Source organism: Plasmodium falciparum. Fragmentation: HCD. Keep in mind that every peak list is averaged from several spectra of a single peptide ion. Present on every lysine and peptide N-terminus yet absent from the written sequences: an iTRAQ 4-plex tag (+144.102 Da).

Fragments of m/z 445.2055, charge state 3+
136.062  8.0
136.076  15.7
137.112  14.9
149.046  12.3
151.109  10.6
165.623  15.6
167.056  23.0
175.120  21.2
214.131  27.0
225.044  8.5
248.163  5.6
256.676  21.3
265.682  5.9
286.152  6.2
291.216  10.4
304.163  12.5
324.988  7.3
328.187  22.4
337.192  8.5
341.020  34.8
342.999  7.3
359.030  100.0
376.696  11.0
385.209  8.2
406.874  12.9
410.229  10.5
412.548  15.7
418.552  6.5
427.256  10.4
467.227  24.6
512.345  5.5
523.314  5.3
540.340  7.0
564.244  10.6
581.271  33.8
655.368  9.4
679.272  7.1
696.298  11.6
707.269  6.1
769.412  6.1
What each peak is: y1 +R (175.120) | y2 +E (304.163) | y3 +Y (467.227) | y4 +N (581.271) | y5 +D (696.298) | b1^2+ +R (151.109) | y2-H2O (286.152) | y4-NH3 (564.244) | y5-NH3 (679.272) | b3-H3PO4 (427.256) | b3-H3PO4^2+ (214.131) | b4-H3PO4 (540.340) | b5-H3PO4 (655.368) | b5-H3PO4^2+ (328.187) | b6-H3PO4 (769.412) | b6-H3PO4^2+ (385.209) | precursor-H3PO4^3+ (412.548) | immonium Y (136.076)
Assignment: RGS[Phospho]LDNYER (confidence 0.99)
Mods: phosphorylation on S3
Monoisotopic mass: 1332.5945 Da
Bonds covered: 6 of 8
Order taken from the database: G2-L4